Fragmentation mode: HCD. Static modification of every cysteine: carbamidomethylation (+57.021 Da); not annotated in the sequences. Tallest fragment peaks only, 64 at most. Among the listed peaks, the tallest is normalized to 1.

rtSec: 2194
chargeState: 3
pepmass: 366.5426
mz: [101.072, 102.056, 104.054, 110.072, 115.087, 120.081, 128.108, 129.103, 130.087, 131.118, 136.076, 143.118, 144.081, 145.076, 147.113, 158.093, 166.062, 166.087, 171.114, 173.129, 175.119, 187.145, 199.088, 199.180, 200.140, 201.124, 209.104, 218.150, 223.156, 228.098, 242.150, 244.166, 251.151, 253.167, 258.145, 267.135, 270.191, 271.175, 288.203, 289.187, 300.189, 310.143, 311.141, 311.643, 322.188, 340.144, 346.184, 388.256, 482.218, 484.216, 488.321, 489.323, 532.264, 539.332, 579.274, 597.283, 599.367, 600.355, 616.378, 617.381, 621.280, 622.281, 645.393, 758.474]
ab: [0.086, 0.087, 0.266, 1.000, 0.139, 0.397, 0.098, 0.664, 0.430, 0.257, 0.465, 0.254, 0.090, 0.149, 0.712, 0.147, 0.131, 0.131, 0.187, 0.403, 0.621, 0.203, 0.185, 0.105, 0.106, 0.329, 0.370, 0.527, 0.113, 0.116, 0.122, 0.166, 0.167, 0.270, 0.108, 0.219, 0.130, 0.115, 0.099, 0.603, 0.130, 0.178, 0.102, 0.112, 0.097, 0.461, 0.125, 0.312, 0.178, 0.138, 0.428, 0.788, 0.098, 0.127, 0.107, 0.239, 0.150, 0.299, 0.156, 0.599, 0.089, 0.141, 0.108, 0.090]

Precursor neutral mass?
1096.606 Da, from (m/z − 1.00728) × 3.

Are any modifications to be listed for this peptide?
No, nothing to report.

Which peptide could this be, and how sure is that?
{"MAHISGLVAAK": "99%"}

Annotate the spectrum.
imm. M 104.054; imm. H 110.072; y1-H2O+ 129.103; y1-NH3+ 130.087; y1+ 147.113; y2-H2O+ 200.140; y2-NH3+ 201.124; y2+ 218.150; internal VAA 242.150; internal ISG 258.145; y3-H2O+ 271.175; y3+ 289.187; internal AHI 322.188; b3+ 340.144; y4+ 388.256; b6-H2O+ 579.274; b6+ 597.283; y7+ 645.393; y8+ 758.474

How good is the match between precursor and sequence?
Against the calculated m/z of 366.5427, the error is -0.3 ppm.

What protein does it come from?
Serine hydroxymethyltransferase, mitochondrial (SHMT2, P34897), residues 252 to 262.

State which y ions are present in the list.
y1, y2, y3, y4, y7 and y8.

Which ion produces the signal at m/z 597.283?
At m/z 597.283 the ion is b6+, which denotes the first 6 residues (MAHISG), charge 1+.